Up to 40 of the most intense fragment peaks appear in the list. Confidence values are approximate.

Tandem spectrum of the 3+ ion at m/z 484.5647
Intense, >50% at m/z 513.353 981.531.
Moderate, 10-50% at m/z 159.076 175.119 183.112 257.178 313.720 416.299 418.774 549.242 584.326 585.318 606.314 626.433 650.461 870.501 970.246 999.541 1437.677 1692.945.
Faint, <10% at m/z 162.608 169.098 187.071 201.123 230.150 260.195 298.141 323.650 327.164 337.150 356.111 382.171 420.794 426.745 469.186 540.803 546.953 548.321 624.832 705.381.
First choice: DAS(ph)VEEDLPLKR (confidence 0.99)
Modifications: phosphorylation on S3; Theoretical neutral mass: 1450.6705 Da; Explained intensity: 58%; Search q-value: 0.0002; Residues the ladder does not order: D1-A2, S3-V4, E6-D7, L10-K11
Marked peaks: [(513.35, "y4"), (981.53, "y8-H2O"), (999.54, "y8"), (175.12, "y1"), (257.18, "y4(2+)"), (313.72, "y5(2+)"), (626.43, "y5"), (584.33, "y10-H3PO4(2+)"), (159.08, "a2"), (870.50, "y7"), (416.30, "y3"), (540.80, "y9-H2O(2+)"), (187.07, "b2"), (426.75, "y7-H2O(2+)")]

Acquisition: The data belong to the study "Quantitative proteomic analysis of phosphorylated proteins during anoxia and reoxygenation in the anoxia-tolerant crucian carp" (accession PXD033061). The biological material was derived from Carassius carassius. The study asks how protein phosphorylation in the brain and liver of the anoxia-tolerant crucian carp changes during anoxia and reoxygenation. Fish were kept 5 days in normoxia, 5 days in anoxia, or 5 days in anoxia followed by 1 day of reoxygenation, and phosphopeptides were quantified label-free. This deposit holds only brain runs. Conditions of this sample: material: brain; extract: phosphopeptides (TiO2 enrichment). Digestion was done with trypsin. Spectra from Q Exactive.